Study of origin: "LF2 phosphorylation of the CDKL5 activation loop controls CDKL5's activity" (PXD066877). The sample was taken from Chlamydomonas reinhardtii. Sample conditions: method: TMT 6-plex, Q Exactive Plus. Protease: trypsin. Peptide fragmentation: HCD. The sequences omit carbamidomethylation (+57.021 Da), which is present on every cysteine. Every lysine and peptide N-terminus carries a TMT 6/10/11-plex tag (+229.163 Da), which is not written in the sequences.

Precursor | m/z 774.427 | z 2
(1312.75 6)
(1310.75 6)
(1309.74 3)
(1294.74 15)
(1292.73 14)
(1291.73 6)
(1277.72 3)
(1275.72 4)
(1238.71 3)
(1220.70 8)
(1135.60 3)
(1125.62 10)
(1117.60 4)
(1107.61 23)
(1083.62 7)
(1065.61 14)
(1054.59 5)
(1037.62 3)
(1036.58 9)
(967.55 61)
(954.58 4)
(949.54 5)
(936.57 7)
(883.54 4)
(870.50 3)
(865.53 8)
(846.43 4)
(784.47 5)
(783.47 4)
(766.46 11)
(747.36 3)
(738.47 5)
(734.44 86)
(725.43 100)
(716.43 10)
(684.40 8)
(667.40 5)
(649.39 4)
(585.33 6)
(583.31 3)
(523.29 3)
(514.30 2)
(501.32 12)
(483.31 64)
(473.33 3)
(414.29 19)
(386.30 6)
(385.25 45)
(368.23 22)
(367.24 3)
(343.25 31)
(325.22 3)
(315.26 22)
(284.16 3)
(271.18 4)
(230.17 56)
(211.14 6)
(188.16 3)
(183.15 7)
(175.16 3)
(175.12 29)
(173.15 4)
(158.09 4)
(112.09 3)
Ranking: {"LAS(ph)PSVVAEPLR": 0.99}
Elemental formula: C63[13C]4H116N16[15N]O22P | Monoisotopic mass: 1546.8323 Da | Protein match: Uncharacterized protein (CHLRE_01g034500v5, A0A2K3E742)
Peak annotations: 725.43 (p-H3PO4++), 483.31 (b3-H3PO4+), 967.55 (y9+), 230.17 (intact tag), 385.25 (y3+), 343.25 (b1+), 175.12 (y1+), 1107.61 (y11-H3PO4+), 315.26 (a1+), 368.23 (y3-NH3+), 414.29 (b2+), 1065.61 (b9-H3PO4+), 766.46 (b6-H3PO4+), 1036.58 (y10-H3PO4+), 684.40 (y6+), 865.53 (b7-H3PO4+), 183.15 (int. PL-CO), 936.57 (b8-H3PO4+), 585.33 (y5+), 211.14 (int. PL), 386.30 (a2+), 667.40 (b5-H3PO4+), 949.54 (y9-H2O+), 783.47 (y7+), 271.18 (y2-NH3+), 158.09 (y1-NH3+), 846.43 (b6-H2O+), 747.36 (b5-H2O+), 870.50 (y8+), 583.31 (int. PSVVAE), 367.24 (y3-H2O+), 284.16 (int. PSV), 112.09 (R-NH3 immonium), 514.30 (y4+)